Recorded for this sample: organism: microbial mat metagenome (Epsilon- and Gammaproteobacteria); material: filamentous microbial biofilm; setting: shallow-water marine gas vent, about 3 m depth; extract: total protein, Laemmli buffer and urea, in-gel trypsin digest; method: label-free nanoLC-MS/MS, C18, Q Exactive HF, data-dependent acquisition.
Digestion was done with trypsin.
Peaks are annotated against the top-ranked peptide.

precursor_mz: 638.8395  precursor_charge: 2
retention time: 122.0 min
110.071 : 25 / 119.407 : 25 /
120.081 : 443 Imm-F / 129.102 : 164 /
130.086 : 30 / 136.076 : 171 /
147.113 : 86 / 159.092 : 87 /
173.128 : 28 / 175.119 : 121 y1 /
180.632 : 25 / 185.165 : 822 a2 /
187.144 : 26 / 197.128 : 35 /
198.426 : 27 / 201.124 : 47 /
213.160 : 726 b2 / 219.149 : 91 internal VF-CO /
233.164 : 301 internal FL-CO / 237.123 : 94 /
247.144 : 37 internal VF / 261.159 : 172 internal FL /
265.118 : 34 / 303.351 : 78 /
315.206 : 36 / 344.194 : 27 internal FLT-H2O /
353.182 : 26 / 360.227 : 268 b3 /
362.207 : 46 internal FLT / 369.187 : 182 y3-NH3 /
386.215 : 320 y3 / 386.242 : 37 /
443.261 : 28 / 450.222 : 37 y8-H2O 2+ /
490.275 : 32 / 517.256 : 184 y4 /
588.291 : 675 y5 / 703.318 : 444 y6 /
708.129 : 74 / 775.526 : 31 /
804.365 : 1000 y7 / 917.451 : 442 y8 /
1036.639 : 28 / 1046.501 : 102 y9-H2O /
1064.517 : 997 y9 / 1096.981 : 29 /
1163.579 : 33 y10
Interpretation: IVFLTDAMPNR (confidence 99%)
Modifications: none | Mass error: -0.1 ppm | Bond coverage: 9 of 10 | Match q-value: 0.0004 | Order not shown by the fragments: P9-N10